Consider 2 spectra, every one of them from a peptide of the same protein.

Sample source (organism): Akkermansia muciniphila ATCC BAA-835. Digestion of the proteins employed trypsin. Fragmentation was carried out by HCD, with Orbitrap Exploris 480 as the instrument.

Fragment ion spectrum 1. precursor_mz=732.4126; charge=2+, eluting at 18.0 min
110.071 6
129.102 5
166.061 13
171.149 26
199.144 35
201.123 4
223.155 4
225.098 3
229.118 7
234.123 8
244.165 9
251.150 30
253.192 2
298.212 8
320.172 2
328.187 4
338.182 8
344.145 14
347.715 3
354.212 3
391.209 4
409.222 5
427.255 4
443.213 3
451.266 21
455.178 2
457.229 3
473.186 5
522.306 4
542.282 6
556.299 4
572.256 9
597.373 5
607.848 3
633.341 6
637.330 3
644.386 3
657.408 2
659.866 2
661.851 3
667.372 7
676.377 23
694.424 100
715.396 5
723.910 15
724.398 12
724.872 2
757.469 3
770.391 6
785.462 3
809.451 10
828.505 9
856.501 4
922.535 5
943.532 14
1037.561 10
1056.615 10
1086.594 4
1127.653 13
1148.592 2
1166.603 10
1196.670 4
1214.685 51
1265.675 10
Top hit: VVVEDLDPPAGKPK (99%)
What each peak is: y2 = 244.17, y6 = 597.37, y7 = 694.42, y7²⁺ = 347.72, y8 = 809.45, y9 = 922.54, y10 = 1037.56, y11 = 1166.60, y12 = 1265.68, y12²⁺ = 633.34, b2 = 199.14, b3 = 298.21, b4 = 427.26, b5 = 542.28, b7 = 770.39, y1-H2O = 129.10, y11-H2O = 1148.59, a2 = 171.15, int VE-CO = 201.12, int VE = 229.12, int VVE = 328.19, int VED = 344.15, int PAGK = 354.21, int VVED = 443.21, int PPAGK = 451.27, int VEDL = 457.23, int EDLD = 473.19

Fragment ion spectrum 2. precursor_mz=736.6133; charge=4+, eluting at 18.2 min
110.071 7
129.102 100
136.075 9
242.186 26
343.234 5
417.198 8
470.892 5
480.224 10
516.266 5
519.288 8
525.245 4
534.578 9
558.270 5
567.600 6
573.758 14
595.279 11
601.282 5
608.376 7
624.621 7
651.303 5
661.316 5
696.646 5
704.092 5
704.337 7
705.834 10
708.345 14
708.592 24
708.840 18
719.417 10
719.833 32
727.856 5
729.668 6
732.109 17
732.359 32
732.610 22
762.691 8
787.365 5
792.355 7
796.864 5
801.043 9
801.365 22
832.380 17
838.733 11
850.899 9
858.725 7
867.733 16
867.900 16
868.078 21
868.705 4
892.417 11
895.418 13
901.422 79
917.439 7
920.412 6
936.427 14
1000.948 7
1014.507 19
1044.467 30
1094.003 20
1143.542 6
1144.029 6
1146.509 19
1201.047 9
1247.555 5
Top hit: LKTSLDVVSEHAAEEESARQEDSERK (99%)
What each peak is: y4 = 519.29, y13²⁺ = 796.86, y14²⁺ = 832.38, y15²⁺ = 867.90, y16²⁺ = 936.43, y16³⁺ = 624.62, y17²⁺ = 1000.95, y18²⁺ = 1044.47, y18³⁺ = 696.65, y19²⁺ = 1094.00, y19³⁺ = 729.67, y20²⁺ = 1143.54, y20³⁺ = 762.69, y21²⁺ = 1201.05, y22³⁺ = 838.73, y23³⁺ = 867.73, y24³⁺ = 901.42, y25⁴⁺ = 708.35, b2 = 242.19, b3 = 343.23, y1-H2O = 129.10, parent-H2O⁴⁺ = 732.11, parent-NH3⁴⁺ = 732.36, int TSLD = 417.20, Imm-H = 110.07, y25⁴⁺ M+1 = 708.59, y25⁴⁺ M+2 = 708.84, parent-NH3⁴⁺ M+1 = 732.61
Probable co-eluting peptide: GVNRHESHPETGHYVTPEQMEEEVR (4+), giving y5 = 661.32, y6 = 792.36, b8 = 917.44, y7 = 920.41, y9 = 1146.51, y10 = 1247.56

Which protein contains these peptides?
Uncharacterized protein (Amuc_1485, B2UL34).

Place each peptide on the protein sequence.
LKTSLDVVSEHAAEEESARQEDSERK (46-71), VVVEDLDPPAGKPK (290-303).

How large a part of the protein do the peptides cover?
Sequence coverage is 12% (40 of 334 residues).